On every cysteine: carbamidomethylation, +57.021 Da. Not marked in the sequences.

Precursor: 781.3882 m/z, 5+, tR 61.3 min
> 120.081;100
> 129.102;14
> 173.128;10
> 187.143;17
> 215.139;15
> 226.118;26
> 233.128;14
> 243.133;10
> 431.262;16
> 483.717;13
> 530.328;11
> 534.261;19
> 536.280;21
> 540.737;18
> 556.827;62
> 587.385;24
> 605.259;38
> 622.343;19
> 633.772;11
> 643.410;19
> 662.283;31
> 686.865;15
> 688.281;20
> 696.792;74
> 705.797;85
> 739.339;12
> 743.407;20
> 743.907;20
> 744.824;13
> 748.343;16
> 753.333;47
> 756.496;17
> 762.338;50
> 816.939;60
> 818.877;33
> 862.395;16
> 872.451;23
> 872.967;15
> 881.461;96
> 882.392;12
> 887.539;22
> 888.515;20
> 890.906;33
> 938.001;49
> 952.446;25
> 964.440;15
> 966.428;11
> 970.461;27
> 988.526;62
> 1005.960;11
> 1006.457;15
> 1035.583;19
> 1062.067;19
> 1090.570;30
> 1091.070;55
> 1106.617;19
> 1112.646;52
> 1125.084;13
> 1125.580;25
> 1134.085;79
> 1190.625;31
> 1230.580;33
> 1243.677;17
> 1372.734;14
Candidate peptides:
  GKHQQEEENEGGSILSGFTLEFLEHAFSVDKQIAK (prob. 99%)
Backbone bonds with an ion: 21 of 34 | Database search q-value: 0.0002 | Source protein: Glycinin G1 (GY1, P04776) | Position in protein: 207-241 | Order not shown by the fragments: G1-E8, S28-D30, K31-K35
Ions assigned: 120.081 Imm-F, 129.102 y1-H2O, 187.143 int TL-CO, 215.139 int TL, 243.133 int LE, 483.717 b8 2+, 540.737 b9 2+, 587.385 y5, 605.259 b10 2+, 622.343 y11 2+, 633.772 b11 2+, 662.283 b12 2+, 686.865 y12 2+, 696.792 b13-H2O 2+, 705.797 b13 2+, 743.407 y13 2+, 743.907 y13 2+ iso1, 753.333 b14-H2O 2+, 762.338 b14 2+, 816.939 y14 2+, 818.877 b15 2+, 862.395 b16 2+, 872.451 y15-H2O 2+, 881.461 y15 2+, 882.392 b17-NH3 2+, 888.515 y8, 890.906 b17 2+, 938.001 y16 2+, 964.440 b18 2+, 966.428 b8, 988.526 y17 2+, 1005.960 b19-H2O 2+, 1006.457 b19-NH3 2+, 1035.583 y9, 1062.067 y18 2+, 1090.570 y19 2+, 1091.070 y19 2+ iso1, 1106.617 y10, 1125.084 y20-H2O 2+, 1125.580 y20-NH3 2+, 1134.085 y20 2+, 1190.625 y21 2+, 1243.677 y11, 1372.734 y12

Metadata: Alkaline extraction (pH 12.5), acid precipitation (pH 4.5), resolubilization at pH 7.2, 3 kDa ultrafiltration; DTT/IAA, S-trap trypsin digestion; nanoLC C18 100-min gradient, Orbitrap Exploris 480 DDA. Sample conditions: organism: Glycine max; material: soybean protein isolate; extract: alkaline extraction, acid precipitation, soluble at pH 7.2, ultrafiltration 3 kDa. The digestion used trypsin. Mass spectrometer: Orbitrap Exploris 480. Fragmentation method: HCD.